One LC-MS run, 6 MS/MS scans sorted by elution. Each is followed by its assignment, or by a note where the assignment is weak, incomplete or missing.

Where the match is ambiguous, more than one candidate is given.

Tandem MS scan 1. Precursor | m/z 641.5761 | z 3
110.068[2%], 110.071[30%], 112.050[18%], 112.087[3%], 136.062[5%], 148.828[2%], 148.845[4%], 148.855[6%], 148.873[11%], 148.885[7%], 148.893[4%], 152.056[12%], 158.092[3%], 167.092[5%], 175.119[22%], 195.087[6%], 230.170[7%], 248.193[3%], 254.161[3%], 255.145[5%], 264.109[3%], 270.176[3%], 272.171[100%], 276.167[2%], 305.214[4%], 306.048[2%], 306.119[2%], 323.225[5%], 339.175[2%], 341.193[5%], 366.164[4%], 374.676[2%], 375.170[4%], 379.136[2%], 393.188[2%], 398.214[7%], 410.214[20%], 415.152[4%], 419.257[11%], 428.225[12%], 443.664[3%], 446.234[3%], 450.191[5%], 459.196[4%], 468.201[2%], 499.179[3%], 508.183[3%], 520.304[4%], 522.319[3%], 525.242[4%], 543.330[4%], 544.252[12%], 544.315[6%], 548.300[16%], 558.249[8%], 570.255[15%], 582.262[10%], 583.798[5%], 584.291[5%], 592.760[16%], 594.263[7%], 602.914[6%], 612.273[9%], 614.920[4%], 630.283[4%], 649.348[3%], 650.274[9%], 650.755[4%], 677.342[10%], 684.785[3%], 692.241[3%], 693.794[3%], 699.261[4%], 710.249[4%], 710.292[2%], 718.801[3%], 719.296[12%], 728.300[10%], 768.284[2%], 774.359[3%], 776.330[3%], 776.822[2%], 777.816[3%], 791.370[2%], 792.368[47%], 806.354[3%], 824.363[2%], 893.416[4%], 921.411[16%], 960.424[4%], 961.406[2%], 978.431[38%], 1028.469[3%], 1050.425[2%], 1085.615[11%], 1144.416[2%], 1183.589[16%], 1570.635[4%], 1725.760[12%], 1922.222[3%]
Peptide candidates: {"(+304.21)-NTEGSY(+79.97)QC(+57.02)S(+79.97)C(+57.02)PR": 0.60, "(+304.21)-NTEGS(+79.97)YQC(+57.02)S(+79.97)C(+57.02)PR": 0.20, "(+304.21)-NTEGS(+79.97)Y(+79.97)QC(+57.02)SC(+57.02)PR": 0.10}
Too few site-determining ions to place the modification firmly.
Fragment assignments (top candidate): immonium R-NH3 at 112.087; y1-NH3 at 158.092; y1 at 175.119; y2-H2O at 254.161; y2-NH3 at 255.145; y2 at 272.171; intact tag at 305.214; b1 at 419.257; b2 at 520.304; b3 at 649.348

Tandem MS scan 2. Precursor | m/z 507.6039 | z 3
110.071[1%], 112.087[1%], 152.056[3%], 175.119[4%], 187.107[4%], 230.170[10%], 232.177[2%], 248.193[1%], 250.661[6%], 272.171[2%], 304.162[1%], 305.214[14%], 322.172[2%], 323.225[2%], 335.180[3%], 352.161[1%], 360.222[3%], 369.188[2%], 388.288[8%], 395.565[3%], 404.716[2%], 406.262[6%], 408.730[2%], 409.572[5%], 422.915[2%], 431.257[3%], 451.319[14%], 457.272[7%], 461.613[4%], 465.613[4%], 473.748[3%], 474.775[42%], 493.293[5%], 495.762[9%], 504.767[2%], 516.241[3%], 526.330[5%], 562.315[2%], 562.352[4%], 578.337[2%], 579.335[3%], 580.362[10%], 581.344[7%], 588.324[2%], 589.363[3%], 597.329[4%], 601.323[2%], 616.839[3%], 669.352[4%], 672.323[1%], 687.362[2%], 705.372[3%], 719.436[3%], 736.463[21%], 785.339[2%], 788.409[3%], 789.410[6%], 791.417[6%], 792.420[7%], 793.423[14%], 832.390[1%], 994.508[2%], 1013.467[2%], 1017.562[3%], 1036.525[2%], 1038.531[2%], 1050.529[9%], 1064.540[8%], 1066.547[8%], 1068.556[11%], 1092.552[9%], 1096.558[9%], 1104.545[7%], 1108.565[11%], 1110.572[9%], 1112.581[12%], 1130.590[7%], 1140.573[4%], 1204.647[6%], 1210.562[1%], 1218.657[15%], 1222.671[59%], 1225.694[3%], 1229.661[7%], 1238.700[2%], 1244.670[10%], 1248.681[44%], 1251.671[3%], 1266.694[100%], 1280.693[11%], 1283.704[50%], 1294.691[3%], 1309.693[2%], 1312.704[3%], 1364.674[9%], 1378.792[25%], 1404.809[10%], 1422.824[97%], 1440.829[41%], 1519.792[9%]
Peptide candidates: {"(+304.21)-TS(+79.97)PDREK(+304.21)": 0.90}
Modifications: a TMTpro tag on the N-terminus, phosphorylation on S2 and a TMTpro tag on K7; Bond coverage: 5 of 6
Fragment assignments: immonium R-NH3 at 112.087; intact tag at 305.214; y3-NH3^2 at 360.222; b1 at 406.262; y1 at 451.319; y5^2 at 474.775; y2-H2O at 562.352; y2 at 580.362; b4-H3PO4 at 687.362; y3-NH3 at 719.436; y3 at 736.463; b4 at 785.339; y6-H3PO4 at 1017.562

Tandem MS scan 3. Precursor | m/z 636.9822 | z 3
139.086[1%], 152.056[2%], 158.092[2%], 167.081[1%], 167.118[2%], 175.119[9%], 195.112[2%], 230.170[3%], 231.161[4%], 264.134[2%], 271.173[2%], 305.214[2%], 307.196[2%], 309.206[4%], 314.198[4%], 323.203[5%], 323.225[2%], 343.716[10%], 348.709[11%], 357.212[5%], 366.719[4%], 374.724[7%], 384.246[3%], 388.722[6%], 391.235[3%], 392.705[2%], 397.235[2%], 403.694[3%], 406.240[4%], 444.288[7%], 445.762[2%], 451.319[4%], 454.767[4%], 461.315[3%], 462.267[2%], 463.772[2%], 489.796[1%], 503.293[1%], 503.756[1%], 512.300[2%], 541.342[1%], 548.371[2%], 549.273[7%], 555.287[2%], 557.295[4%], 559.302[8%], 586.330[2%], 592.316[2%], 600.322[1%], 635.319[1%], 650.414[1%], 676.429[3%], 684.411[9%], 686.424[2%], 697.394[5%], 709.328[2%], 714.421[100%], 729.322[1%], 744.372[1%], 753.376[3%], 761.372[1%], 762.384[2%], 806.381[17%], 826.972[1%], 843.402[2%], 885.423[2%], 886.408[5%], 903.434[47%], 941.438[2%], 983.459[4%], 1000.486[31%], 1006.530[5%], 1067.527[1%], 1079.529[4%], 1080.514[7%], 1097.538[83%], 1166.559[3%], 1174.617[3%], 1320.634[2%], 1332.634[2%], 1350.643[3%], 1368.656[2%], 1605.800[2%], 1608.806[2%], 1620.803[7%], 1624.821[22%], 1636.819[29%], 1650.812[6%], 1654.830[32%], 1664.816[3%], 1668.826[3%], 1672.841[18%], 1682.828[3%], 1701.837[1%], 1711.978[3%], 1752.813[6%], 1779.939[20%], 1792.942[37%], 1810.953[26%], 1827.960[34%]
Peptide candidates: {"(+304.21)-RPSS(+79.97)PPPPSC(+57.02)SSLR": 0.95}
Modifications: a TMTpro tag on the N-terminus, phosphorylation on S4 and carbamidomethylation on C10; Bond coverage: 9 of 13
Fragment assignments: y1-NH3 at 158.092; int(PP-CO) at 167.118; y1 at 175.119; int(PP) at 195.112; b1^2 at 231.161; y2-NH3 at 271.173; intact tag at 305.214; b3-H2O^2 at 314.198; b3^2 at 323.203; y7^2 at 403.694; b5-H3PO4^2 at 406.240; b6-H3PO4^2 at 454.767; b1 at 461.315; y4 at 462.267; b7-H3PO4^2 at 503.293; b6^2 at 503.756; b2-NH3 at 541.342; y10^2 at 549.273; b9-H2O^2 at 635.319; y6 at 709.328; b4-H3PO4 at 714.421; b12-H3PO4^2 at 762.384; y7 at 806.381; y8-H2O at 885.423; y8-NH3 at 886.408; y8 at 903.434; y9-NH3 at 983.459; y9 at 1000.486; y10-H2O at 1079.529; y10-NH3 at 1080.514; y10 at 1097.538; y11-H3PO4 at 1166.559; y13-H3PO4 at 1350.643

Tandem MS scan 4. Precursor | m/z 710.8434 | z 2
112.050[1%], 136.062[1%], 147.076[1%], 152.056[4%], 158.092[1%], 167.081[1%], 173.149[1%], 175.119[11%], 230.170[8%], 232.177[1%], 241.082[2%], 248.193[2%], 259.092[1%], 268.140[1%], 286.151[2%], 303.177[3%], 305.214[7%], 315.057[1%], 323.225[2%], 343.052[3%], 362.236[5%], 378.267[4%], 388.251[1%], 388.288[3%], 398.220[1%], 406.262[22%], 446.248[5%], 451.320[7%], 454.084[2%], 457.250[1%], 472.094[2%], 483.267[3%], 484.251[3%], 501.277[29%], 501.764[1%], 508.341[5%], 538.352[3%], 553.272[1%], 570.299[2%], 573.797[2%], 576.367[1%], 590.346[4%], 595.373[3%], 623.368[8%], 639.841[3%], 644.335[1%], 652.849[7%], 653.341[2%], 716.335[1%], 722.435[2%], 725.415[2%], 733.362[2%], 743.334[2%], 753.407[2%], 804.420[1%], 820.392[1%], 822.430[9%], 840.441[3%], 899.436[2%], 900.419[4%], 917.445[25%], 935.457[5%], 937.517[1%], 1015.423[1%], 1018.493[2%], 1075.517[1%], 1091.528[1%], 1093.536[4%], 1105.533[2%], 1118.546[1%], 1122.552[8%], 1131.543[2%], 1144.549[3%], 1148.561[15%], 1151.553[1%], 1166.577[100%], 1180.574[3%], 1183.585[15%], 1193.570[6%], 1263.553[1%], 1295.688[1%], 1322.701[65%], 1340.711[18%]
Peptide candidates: {"(+304.21)-TPSYS(+79.97)PTQR": 0.99}
Modifications: a TMTpro tag on the N-terminus and phosphorylation on S5; Bond coverage: 6 of 8
Fragment assignments: y1-NH3 at 158.092; y1 at 175.119; y2-NH3 at 286.151; y2 at 303.177; intact tag at 305.214; a1 at 378.267; b1 at 406.262; y4-H2O at 483.267; y4-NH3 at 484.251; y4 at 501.277; y5-H3PO4 at 570.299; b3 at 590.346; a4 at 725.415; y6-H3PO4 at 733.362; b4 at 753.407; y7-H3PO4 at 820.392; b5-H3PO4 at 822.430; y8-H3PO4 at 917.445; y8 at 1015.423

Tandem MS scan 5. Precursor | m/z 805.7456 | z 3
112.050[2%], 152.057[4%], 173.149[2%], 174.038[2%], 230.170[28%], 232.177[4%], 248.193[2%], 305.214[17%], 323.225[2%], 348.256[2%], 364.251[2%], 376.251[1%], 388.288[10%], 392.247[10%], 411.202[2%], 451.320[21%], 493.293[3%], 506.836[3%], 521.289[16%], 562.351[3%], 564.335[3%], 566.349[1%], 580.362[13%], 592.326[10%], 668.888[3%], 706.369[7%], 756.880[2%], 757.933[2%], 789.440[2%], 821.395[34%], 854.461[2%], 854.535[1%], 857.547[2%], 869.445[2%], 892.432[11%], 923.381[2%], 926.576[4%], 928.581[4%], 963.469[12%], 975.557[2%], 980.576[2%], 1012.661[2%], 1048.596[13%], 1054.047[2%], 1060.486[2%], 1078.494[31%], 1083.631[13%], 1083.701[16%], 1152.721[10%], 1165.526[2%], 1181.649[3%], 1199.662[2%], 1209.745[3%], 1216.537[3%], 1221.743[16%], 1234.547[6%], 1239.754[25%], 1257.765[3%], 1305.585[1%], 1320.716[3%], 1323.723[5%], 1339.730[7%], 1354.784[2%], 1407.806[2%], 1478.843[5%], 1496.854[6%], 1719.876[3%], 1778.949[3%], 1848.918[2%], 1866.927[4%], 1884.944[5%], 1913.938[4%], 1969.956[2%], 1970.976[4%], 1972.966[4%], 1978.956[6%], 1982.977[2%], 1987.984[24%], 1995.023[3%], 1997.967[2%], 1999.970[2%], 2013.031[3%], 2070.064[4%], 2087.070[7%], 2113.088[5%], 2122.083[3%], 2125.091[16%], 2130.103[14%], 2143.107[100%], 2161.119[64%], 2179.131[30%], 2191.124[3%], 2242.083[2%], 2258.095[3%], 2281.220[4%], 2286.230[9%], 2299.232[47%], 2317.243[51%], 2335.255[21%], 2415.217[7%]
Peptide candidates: {"(+304.21)-SEANDAADSS(+79.97)AK(+304.21)EK(+304.21)": 0.98}
Modifications: a TMTpro tag on the N-terminus, phosphorylation on S10, a TMTpro tag on K12 and a TMTpro tag on K14; Bond coverage: 13 of 13
Fragment assignments: intact tag at 305.214; a1 at 364.251; b1 at 392.247; y1 at 451.320; a2 at 493.293; y3^2 at 506.836; b2 at 521.289; y2-H2O at 562.351; a3 at 564.335; y2 at 580.362; b3 at 592.326; b4 at 706.369; b5 at 821.395; b12-H3PO4^2 at 869.445; b6 at 892.432; b7 at 963.469; y3 at 1012.661; b8-H2O at 1060.486; b8 at 1078.494; y4 at 1083.701; y5-H3PO4 at 1152.721; b9 at 1165.526; b10-H3PO4 at 1234.547; y6-H3PO4 at 1239.754; b11-H3PO4 at 1305.585; y6-NH3 at 1320.716; y7-H3PO4 at 1354.784; y9-H3PO4 at 1496.854; b13-H3PO4 at 1866.927; precursor at 2415.217

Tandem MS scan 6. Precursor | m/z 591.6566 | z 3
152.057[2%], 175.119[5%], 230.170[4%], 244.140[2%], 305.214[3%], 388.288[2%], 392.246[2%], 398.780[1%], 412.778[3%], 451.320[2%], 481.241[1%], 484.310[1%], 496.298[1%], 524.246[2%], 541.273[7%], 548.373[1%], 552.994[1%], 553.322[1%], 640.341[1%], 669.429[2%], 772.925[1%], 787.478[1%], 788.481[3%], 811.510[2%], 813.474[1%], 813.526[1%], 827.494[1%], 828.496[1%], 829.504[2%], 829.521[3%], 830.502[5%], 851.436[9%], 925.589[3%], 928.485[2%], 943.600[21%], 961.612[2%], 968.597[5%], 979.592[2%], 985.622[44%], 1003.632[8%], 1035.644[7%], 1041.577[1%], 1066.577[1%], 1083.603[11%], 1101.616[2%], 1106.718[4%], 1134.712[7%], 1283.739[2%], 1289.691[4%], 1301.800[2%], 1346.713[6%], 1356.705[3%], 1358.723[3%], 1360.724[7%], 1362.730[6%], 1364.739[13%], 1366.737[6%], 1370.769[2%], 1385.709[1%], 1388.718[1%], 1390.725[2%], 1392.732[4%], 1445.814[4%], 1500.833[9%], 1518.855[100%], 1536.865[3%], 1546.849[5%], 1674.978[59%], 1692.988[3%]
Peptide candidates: {"(+304.21)-SK(+304.21)PNVPAES(+79.97)R": 0.90}
Modifications: a TMTpro tag on the N-terminus, a TMTpro tag on K2 and phosphorylation on S9; Bond coverage: 5 of 9
Fragment assignments: y1 at 175.119; y2-H3PO4 at 244.140; intact tag at 305.214; b1 at 392.246; b2^2 at 412.778; y5-H3PO4 at 541.273; y6-H3PO4 at 640.341; y8-H3PO4 at 851.436; b4 at 1035.644; a5 at 1106.718; b5 at 1134.712; y9-H3PO4 at 1283.739

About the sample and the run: The sample under study is from Mus musculus. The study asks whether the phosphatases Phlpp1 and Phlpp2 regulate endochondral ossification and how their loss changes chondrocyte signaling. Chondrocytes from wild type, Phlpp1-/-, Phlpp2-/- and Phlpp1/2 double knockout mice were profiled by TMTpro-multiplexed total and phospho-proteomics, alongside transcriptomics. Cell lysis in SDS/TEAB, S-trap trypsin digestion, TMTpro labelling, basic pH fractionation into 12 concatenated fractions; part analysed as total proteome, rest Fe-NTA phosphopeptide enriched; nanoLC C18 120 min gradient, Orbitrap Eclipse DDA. Experimental condition: material: chondrocytes; extract: phosphopeptide enriched (Fe-NTA); fraction: 03. The peptides result from digestion with trypsin.